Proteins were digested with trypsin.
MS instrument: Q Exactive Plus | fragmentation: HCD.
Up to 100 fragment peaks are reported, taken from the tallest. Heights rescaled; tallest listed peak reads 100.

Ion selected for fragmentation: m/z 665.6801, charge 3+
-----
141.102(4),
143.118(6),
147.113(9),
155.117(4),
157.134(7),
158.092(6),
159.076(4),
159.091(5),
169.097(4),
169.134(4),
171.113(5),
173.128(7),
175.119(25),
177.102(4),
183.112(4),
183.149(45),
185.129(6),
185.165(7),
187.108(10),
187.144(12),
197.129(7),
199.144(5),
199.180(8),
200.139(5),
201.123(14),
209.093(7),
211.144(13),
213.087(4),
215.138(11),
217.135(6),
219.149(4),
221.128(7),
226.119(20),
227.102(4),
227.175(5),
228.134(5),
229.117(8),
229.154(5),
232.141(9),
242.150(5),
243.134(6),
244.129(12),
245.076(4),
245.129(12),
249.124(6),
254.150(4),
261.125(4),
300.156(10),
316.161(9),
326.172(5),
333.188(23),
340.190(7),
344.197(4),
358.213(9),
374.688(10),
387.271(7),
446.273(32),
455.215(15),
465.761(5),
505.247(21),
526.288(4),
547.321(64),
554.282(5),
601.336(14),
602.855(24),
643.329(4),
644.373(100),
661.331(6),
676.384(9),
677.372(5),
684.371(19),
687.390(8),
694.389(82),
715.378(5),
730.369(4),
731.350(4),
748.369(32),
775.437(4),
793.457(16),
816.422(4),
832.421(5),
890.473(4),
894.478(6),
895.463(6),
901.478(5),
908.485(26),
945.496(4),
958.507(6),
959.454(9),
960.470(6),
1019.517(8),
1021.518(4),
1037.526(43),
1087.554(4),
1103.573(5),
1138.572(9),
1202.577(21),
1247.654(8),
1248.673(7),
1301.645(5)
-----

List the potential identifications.
DKPFLM[Oxidation]PIEDVFTITGR (prob. 99%)

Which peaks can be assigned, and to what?
158.09 -> y1-NH3, 159.08 -> int. TG, 175.12 -> y1, 183.15 -> int. PI-CO, 187.14 -> int. TI-CO, 197.13 -> int. TI-H2O, 211.14 -> int. PI, 215.14 -> int. TI, 217.14 -> int. PF-CO, 221.13 -> int. FT-CO, 226.12 -> b2-H2O, 227.10 -> b2-NH3, 232.14 -> y2, 243.13 -> int. IE, 244.13 -> b2, 245.08 -> int. ED, 245.13 -> int. PF, 249.12 -> int. FT, 261.13 -> int. LM[Oxidation], 316.16 -> y3-NH3, 333.19 -> y3, 340.19 -> int. PIE, 358.21 -> int. PFL, 374.69 -> b6^2+, 446.27 -> y4, 455.22 -> int. PIED, 505.25 -> int. PFLM[Oxidation], 547.32 -> y5, 554.28 -> int. PIEDV, 601.34 -> b5, 676.38 -> y6-H2O, 684.37 -> b6-CH4SO, 694.39 -> y6, 731.35 -> b6-NH3, 748.37 -> b6, 793.46 -> y7, 890.47 -> y8-H2O, 908.49 -> y8, 958.51 -> b8, 1019.52 -> y9-H2O, 1037.53 -> y9, 1087.55 -> b9, 1138.57 -> b10-CH4SO, 1202.58 -> b10, 1247.65 -> y11, 1301.65 -> b11

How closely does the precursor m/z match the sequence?
That is an error of +0.1 ppm, since the calculated m/z is 665.6800.